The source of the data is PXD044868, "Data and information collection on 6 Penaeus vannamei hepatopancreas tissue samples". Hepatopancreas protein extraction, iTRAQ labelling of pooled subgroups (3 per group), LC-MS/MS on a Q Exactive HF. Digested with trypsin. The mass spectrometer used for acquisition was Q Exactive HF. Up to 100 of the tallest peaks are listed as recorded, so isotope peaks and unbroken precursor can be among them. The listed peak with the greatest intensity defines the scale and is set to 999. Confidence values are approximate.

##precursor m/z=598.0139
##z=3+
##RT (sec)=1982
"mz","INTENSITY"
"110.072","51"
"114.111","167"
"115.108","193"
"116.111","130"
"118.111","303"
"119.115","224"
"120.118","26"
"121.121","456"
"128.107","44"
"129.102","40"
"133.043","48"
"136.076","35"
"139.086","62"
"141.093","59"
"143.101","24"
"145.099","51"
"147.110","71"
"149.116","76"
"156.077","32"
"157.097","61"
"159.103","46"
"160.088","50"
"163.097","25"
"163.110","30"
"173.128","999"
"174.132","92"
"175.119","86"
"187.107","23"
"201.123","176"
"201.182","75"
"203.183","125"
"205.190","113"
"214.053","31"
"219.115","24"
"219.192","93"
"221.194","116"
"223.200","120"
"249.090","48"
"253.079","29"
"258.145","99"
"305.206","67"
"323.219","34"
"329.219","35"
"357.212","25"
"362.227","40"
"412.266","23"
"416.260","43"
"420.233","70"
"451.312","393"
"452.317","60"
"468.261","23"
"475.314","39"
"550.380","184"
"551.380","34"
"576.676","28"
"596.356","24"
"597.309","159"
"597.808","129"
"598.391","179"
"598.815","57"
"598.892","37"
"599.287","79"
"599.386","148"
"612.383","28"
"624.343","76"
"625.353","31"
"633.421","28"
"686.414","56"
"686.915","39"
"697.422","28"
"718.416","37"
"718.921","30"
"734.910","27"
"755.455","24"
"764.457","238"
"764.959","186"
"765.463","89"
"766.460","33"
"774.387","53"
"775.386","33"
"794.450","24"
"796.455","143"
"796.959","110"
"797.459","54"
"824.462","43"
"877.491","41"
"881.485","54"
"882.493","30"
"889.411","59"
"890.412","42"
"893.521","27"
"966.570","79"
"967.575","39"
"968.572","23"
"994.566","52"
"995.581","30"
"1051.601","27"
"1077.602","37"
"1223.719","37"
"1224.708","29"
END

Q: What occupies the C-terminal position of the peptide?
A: The residue is lysine (K).

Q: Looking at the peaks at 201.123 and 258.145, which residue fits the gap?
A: Delta = 57.022; match: glycine (G) (residue mass 57.021).

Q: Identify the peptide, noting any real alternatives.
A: SIGVVRPDGITM(ox)VK(itraq8)
Estimated confidence: 0.99

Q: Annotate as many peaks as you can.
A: 114.111 [reporter ion], 115.108 [reporter ion], 116.111 [reporter ion], 118.111 [reporter ion], 119.115 [reporter ion], 120.118 [reporter ion], 121.121 [reporter ion], 129.102 [internal-GV-CO], 157.097 [internal-GV], 173.128 [a2], 174.132 [a2 13C], 201.123 [b2], 249.090 [internal-TM(ox)], 258.145 [b3], 329.219 [a4], 357.212 [b4], 412.266 [internal-GVVR], 451.312 [y1], 452.317 [y1 13C], 550.380 [y2], 551.380 [y2 13C], 612.383 [b6], 633.421 [y3-CH4SO], 686.414 [y10-CH4SO²⁺], 686.915 [y10-CH4SO²⁺ 13C], 697.422 [y3], 718.416 [y10²⁺], 718.921 [y10²⁺ 13C], 764.457 [y12-CH4SO²⁺], 764.959 [y12-CH4SO²⁺ 13C], 765.463 [y12-CH4SO²⁺ 13C2], 796.455 [y12²⁺], 796.959 [y12²⁺ 13C], 797.459 [y12²⁺ 13C2], 824.462 [b8], 881.485 [b9], 882.493 [b9 13C], 966.570 [a10], 967.575 [a10 13C], 968.572 [a10 13C2], 994.566 [b10], 1077.602 [b11-H2O]

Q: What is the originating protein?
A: Alpha-mannosidase (C7M84_021358, A0A3R7QZR3), residues 643 to 656.